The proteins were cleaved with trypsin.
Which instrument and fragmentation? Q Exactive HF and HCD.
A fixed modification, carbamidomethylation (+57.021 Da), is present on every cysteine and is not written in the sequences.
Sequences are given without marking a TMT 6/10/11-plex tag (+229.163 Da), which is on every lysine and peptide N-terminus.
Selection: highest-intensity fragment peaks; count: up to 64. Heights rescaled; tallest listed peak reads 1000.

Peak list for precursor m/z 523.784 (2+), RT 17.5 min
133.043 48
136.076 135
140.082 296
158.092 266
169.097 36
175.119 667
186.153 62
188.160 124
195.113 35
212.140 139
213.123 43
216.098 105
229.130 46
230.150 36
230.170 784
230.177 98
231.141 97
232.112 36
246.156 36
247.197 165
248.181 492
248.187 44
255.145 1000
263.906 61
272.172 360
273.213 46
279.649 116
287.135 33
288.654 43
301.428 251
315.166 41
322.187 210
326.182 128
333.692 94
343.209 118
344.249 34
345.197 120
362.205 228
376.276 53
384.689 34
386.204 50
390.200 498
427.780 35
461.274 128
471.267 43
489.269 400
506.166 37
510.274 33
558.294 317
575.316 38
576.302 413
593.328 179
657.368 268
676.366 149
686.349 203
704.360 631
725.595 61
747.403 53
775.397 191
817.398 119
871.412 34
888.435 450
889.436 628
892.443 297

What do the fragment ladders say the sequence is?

Given a precursor m/z of 523.784 and a charge of 2+, the neutral mass equals 1045.553 Da.

Start at 19.018 (water plus a proton) and follow the y series from the C-terminus:
y1 175.119: +156.101 = R
y2 272.172: +97.053 = P
y3 343.209: +71.037 = A
y4 471.267: +128.058 = Q
y5 558.294: +87.027 = S
y6 657.368: +99.074 = V
From the final y ion to the full peptide (MH+): 389.19 = C(+57.02) with the terminal +229.16

b series, read from the N-terminus, beginning at a proton (1.007):
b1 390.200: +389.193 = C(+57.02) with the terminal +229.16
b2 489.269: +99.069 = V
b3 576.302: +87.033 = S
b4 704.360: +128.058 = Q
b5 775.397: +71.037 = A
Remainder from the last b ion to MH+ minus water: 253.15 = a gap, perhaps P + R

The match is CVSQAPR (calculated mass 1045.554 Da).

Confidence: 99%
Explained peaks:
255.15  y2-NH3
230.17  cleaved tag
175.12  y1
704.36  b4
390.20  b1
576.30  b3
489.27  b2
272.17  y2
558.29  y5
657.37  y6
158.09  y1-NH3
362.21  a1
686.35  b4-H2O
775.40  b5
676.37  a4
326.18  y3-NH3
461.27  a2
343.21  y3
216.10  int. SQ
747.40  a5
386.20  int. VSQA
133.04  immonium C(cam)
471.27  y4
315.17  int. VSQ
169.10  int. AP
287.14  int. SQA